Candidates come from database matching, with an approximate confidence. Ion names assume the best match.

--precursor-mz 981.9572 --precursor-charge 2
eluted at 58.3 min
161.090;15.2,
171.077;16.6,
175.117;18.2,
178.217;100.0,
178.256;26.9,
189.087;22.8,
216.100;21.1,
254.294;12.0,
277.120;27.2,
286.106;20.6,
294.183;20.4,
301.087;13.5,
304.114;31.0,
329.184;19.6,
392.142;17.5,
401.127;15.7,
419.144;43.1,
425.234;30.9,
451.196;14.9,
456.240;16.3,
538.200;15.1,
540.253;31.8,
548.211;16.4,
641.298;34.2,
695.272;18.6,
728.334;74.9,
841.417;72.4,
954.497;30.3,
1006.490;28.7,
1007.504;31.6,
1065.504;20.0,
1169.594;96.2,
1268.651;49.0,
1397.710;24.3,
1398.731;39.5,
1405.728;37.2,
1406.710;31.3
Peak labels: {"161.09": "a2", "171.08": "b2-H2O", "189.09": "b2", "216.10": "int SQ", "277.12": "int FE", "286.11": "b3-H2O", "294.18": "y2", "304.11": "b3", "329.18": "int SQI", "401.13": "b4-H2O", "419.14": "b4", "540.25": "y4", "548.21": "b5-H2O", "641.30": "y5", "728.33": "y6", "841.42": "y7", "954.50": "y8", "1169.59": "y10", "1268.65": "y11", "1397.71": "y12"}
Likeliest peptide: STDDFEVSQILSTDMFK, 0.99
Calculated mass: 1961.8928 Da | Precursor error: +3.6 ppm | Bond coverage: 12 of 16 | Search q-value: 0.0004 | Precursor neutral mass: 1961.900 Da | Order taken from the database: S1-T2, S8-Q9, D14-M15, F16-K17

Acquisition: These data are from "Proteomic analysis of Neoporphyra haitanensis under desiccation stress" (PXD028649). The material is from Pyropia haitanensis. Freeze-dried thalli lysed in SDT buffer, acetone-precipitated, trypsin-digested, desalted; peptides fractionated and analysed by nano-LC (Easy-nLC 1200, PepMap C18) MS/MS on an Orbitrap Fusion Lumos; label-free quantification. The digesting enzyme was trypsin. MS2 spectra: HCD, acquired on Orbitrap Fusion Lumos.